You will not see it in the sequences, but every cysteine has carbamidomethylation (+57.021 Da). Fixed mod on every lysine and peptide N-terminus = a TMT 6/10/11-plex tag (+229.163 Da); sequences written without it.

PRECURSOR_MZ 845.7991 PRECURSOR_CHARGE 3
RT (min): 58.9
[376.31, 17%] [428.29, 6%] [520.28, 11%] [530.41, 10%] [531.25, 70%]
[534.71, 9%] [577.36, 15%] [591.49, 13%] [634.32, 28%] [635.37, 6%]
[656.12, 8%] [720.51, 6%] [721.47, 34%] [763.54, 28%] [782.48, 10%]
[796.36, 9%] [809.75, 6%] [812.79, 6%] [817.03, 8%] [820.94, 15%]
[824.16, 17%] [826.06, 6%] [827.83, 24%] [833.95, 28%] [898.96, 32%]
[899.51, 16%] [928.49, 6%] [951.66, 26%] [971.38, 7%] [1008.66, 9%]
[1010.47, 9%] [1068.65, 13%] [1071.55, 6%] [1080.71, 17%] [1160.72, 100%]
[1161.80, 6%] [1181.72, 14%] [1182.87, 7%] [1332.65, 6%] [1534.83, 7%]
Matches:
1) VVTLQGQIIEQSGTMSGGGSK, high, 99%
Mods: only the fixed ones; Calculated monoisotopic mass: 2534.3780 Da; Bond coverage: 10 of 20; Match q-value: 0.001; Observed mass: 2534.375 Da; Residues whose order the peaks leave open: V1-V2, T3-I8, Q11-S12, G13-M15, G19-S20
What each peak is: y1 (376.31), b2 (428.29), y3 (520.28), y4 (577.36), b9++ (591.49), y5 (634.32), y5 M+1 (635.37), b10++ (656.12), y6 (721.47), b12++ (763.54), b14-H2O++ or b14-NH3++ (833.95), b15-H2O++ (898.96), b16++ (951.66), b18++ (1008.66), y9 (1010.47), b8 (1068.65), b20-H2O++ (1071.55), b20++ (1080.71), b9 (1181.72), b9 M+1 (1182.87)

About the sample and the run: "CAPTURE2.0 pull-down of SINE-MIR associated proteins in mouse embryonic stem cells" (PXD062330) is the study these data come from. The material is from Mus musculus. The sample: strain: embryonic stem cells; material: cells; extract: CAPTURE2.0 biotin pull-down (biotinylated dCas9 with MIR-targeting sgRNAs). Proteins were cut into peptides with trypsin. Mass spectrometer Orbitrap Eclipse, fragmentation CID. Low-resolution MS/MS; allow 0.5 m/z on fragment masses.